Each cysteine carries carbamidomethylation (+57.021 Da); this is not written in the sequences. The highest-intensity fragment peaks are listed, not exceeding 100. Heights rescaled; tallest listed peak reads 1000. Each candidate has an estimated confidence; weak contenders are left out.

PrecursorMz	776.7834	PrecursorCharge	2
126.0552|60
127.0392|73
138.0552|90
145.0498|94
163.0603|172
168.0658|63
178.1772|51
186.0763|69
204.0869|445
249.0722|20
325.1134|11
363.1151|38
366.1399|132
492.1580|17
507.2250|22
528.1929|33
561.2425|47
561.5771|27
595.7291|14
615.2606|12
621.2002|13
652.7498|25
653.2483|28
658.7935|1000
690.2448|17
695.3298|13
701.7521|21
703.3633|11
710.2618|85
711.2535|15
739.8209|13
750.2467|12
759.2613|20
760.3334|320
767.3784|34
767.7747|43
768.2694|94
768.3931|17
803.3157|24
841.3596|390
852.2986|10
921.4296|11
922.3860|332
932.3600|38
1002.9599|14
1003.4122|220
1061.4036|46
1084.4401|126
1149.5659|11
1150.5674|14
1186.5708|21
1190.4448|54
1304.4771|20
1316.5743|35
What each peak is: 249.07 [y2+], 363.12 [y3+], 492.16 [y4+], 595.73 [b10++], 621.20 [y5+], 652.75 [b11++], 653.25 [b11++ iso1], 701.75 [b12-NH3++], 710.26 [b12++], 750.25 [y6+], 767.77 [precursor-H2O++], 768.27 [precursor-NH3++], 803.32 [b7+], 932.36 [b8+], 1061.40 [b9+], 1190.44 [b10+]
Proposed peptides:
1. ADDSREEEEENDD (good, 90%)
Elemental formula: C57H85N17O34; Precursor error: +5.0 ppm; Explained intensity: 12%; Bonds covered: 6 of 12; Measured neutral mass: 1551.552 Da; Stretches of unproven order: A1-E7

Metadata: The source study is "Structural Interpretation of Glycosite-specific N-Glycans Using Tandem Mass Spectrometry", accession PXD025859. The study develops StrucGP, an algorithm for interpreting site-specific N-glycan structures on intact glycopeptides from tandem mass spectra. Intact glycopeptides from mouse brain, Drosophila cells and a mixture of four standard glycoproteins were analysed, using different combinations of desalting and enrichment columns and exoglycosidase digestions (sialidase, fucosidase, hexosaminidase, galactosidase) to validate the structure assignments. The sample: organism: Mus musculus; material: brain; treatment: sialidase. The digest was prepared with trypsin. MS2 spectra: HCD, acquired on Orbitrap Fusion Lumos.